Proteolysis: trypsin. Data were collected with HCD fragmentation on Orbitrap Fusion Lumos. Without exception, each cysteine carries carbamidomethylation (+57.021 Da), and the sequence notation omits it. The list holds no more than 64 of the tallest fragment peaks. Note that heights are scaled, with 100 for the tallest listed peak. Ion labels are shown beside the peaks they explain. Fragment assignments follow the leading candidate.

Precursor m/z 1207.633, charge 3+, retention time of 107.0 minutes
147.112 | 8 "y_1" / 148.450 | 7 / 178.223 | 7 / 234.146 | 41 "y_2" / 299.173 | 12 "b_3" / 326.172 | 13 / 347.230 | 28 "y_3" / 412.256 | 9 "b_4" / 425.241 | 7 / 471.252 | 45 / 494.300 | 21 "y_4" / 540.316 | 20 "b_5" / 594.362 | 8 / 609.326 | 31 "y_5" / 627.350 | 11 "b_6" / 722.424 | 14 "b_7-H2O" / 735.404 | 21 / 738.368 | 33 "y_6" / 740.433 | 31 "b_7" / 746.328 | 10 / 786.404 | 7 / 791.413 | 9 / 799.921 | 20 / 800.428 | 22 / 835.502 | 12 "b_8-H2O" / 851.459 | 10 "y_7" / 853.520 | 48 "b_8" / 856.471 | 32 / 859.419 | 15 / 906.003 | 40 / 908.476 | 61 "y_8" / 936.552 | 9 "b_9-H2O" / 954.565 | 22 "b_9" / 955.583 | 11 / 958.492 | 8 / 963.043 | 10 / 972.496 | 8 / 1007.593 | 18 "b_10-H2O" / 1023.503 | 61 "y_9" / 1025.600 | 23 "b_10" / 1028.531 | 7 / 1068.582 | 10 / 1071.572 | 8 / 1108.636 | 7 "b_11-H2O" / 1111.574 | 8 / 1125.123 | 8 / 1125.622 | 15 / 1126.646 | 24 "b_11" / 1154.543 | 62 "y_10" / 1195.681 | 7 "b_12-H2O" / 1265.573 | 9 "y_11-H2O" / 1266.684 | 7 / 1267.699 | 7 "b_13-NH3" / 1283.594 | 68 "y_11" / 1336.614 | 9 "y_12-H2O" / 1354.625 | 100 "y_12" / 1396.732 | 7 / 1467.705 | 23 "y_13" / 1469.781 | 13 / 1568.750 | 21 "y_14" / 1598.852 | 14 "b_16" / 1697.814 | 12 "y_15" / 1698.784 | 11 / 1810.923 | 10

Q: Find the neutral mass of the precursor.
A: That works out to 3619.877 Da: (m/z − 1.00728) × 3.

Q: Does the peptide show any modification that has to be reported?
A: No, none.

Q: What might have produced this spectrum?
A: LGQLQSIITATSANAELVLETLAEMDGLEDFLSK [0.99]

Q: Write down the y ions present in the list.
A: y1, y2, y3, y4, y5, y6, y7, y8, y9, y10, y11, y12, y13, y14 and y15.